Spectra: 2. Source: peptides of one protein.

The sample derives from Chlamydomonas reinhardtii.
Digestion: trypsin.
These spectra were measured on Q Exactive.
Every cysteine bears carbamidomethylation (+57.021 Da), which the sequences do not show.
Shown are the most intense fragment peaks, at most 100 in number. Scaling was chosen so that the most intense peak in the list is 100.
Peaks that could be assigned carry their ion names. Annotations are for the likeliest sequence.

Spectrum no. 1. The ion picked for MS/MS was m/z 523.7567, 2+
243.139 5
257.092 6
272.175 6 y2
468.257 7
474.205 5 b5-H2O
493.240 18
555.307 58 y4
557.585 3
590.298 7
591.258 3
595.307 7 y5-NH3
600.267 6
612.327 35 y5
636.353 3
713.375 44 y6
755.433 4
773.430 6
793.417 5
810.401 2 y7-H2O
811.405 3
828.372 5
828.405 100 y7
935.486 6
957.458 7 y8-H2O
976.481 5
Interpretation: AFDTGPWPR
Assignment confidence: 0.99

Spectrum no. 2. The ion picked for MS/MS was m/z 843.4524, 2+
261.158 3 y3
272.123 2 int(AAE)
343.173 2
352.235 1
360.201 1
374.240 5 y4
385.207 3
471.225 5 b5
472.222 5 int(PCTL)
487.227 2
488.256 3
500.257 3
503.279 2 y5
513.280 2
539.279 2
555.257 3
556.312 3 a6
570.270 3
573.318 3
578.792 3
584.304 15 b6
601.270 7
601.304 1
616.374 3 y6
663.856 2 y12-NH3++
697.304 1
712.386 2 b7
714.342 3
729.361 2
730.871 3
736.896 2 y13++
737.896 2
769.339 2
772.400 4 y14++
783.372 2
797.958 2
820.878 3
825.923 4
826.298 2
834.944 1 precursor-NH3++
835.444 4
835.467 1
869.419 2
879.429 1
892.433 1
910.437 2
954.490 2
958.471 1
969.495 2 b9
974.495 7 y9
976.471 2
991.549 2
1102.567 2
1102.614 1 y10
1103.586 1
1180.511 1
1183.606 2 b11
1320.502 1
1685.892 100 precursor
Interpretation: AAAEQLKPCTLELGGK
Assignment confidence: 0.99

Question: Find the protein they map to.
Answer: Aldehyde dehydrogenase domain-containing protein (CHLRE_12g500150v5, A0A2K3D399).

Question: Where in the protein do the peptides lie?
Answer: AFDTGPWPR (105-113), AAAEQLKPCTLELGGK (291-306).

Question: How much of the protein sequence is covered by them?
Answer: A total of 25 of 534 residues (5%).